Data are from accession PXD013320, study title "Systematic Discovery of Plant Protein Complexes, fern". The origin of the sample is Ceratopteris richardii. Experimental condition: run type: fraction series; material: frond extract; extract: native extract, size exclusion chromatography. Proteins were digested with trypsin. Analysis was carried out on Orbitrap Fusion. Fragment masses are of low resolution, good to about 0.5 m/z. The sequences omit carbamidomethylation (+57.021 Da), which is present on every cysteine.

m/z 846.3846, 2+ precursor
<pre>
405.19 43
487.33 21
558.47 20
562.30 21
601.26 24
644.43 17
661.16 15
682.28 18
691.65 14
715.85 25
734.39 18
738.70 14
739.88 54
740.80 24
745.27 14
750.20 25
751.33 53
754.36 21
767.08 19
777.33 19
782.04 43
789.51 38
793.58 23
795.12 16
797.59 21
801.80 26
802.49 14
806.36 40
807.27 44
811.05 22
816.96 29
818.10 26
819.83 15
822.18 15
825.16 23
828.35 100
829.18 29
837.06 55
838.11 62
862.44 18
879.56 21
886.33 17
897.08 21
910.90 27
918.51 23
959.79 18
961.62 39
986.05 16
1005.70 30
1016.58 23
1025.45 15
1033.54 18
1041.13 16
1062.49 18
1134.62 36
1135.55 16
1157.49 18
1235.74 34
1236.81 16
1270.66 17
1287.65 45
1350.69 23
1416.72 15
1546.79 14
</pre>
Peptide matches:
1) DVQNTSEELDGVEEK [99%]
Chemical formula: C68H110N18O32
Monoisotopic mass: 1690.7534 Da
Share of listed intensity explained: 25%
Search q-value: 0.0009
From protein: AIG1-type G domain-containing protein (KP509_01G052900, A0A8T2VGX8)
Location: 472-486
Taxon: Ceratopteris richardii
Peak assignments: {"405.19": "y3", "789.51": "y7", "918.51": "y8", "1134.62": "y10", "1235.74": "y11", "558.47": "b5", "1016.58": "b9", "1287.65": "b12", "1416.72": "b13", "487.33": "y4-NH3", "886.33": "b8-NH3", "1270.66": "b12-NH3", "837.06": "precursor-H2O^2", "1135.55": "y10+i", "1236.81": "y11+i"}